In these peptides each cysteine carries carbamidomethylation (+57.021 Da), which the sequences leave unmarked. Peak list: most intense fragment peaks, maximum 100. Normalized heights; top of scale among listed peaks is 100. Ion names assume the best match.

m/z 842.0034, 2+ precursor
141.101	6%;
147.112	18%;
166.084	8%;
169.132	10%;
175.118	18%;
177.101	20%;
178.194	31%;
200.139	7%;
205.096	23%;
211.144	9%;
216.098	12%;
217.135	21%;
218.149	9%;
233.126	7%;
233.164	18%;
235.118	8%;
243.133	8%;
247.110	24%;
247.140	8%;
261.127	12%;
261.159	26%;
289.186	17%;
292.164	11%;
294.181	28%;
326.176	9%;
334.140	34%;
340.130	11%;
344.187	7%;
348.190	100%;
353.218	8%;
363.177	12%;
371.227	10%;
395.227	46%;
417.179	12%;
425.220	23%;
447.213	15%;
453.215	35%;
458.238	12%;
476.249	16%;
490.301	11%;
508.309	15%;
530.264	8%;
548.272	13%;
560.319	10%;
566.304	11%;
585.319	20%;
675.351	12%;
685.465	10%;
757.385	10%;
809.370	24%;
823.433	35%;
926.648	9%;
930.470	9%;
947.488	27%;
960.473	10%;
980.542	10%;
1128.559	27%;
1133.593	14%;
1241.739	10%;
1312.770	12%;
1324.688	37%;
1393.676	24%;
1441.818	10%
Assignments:
- 147.112: y1 +K
- 218.149: y2 +A
- 289.186: y3 +A
- 685.465: y7
- 926.648: y9 +KI
- 1241.739: y12 +EAD
- 1312.770: y13 +A
- 1441.818: y14 +E
- 371.227: b3 +KLE
- 200.139: y2-H2O
- 353.218: b3-H2O
- 980.542: b9-H2O
Peptide call: KLEAEADKIGLLLAAK 0.90
Chemical formula: C76H135N19O23 | Intensity explained: 12% | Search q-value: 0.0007 | Protein: Metalloendopeptidase OMA1, mitochondrial (OMA1, Q96E52) | Measured neutral mass: 1681.992 Da

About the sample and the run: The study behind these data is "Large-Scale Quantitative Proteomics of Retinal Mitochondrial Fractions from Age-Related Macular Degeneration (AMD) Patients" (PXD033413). The sample comes from Homo sapiens. Enzymatic digestion was performed using trypsin. Which instrument? Orbitrap Fusion Lumos.